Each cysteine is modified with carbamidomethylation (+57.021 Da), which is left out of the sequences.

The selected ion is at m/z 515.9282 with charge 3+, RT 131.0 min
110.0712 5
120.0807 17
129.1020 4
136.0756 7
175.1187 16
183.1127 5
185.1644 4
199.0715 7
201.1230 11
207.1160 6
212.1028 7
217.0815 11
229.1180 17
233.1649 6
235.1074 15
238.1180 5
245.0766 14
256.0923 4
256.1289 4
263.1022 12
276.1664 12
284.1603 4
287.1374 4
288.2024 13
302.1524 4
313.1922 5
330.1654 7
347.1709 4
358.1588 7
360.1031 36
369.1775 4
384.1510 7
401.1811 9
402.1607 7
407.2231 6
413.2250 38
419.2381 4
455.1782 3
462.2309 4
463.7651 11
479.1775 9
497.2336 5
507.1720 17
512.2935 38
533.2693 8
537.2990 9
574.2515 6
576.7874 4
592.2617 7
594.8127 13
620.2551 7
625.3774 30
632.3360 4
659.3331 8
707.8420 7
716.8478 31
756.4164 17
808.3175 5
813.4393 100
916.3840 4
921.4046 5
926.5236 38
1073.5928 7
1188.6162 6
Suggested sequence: LN(deam)EDFLGMLVHTR
Confidence in the match: very strong
Next best: none
Molecular formula: C68H108N18O21S; Calculated monoisotopic mass: 1544.7657 Da; Share of listed intensity explained: 79%; Backbone bonds with an ion: 12 of 12; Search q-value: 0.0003; Protein match: Fin bud initiation factor homolog (FIBIN, Q8TAL6); Species: Homo sapiens; Precursor neutral mass: 1544.763 Da
Interpreted peaks: y1 175.1187; y2 276.1664; y3 413.2250; y3 2+ 207.1160; y4 512.2935; y5 625.3774; y5 2+ 313.1922; y6 756.4164; y7 813.4393; y7 2+ 407.2231; y8 926.5236; y8 2+ 463.7651; y9 1073.5928; y9 2+ 537.2990; y10 1188.6162; y10 2+ 594.8127; y11 2+ 659.3331; y12 2+ 716.8478; b2 229.1180; b3 358.1588; b5 620.2551; b8 921.4046; y12-H2O 2+ 707.8420; b4-H2O 455.1782; a2 201.1230; a3 330.1654; a5 592.2617; int(N(deam)E-CO) 217.0815; int(DF-CO) 235.1074; int(N(deam)E) 245.0766; int(DF) 263.1022; int(LGM) 302.1524; int(N(deam)ED) 360.1031; int(N(deam)EDF) 507.1720; immonium H 110.0712; immonium F 120.0807

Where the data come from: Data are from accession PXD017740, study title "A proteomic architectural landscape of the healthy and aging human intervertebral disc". Organism: Homo sapiens. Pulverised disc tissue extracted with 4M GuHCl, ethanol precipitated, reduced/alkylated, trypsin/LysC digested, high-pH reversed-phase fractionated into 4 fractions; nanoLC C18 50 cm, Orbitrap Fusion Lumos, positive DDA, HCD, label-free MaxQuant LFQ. Conditions of this sample: material: intervertebral disc; extract: 4M guanidine hydrochloride extract, tryptic peptides; fraction: high pH reversed-phase fraction 2. Proteolysis was carried out with trypsin. MS instrument: Orbitrap Fusion Lumos | fragmentation: HCD.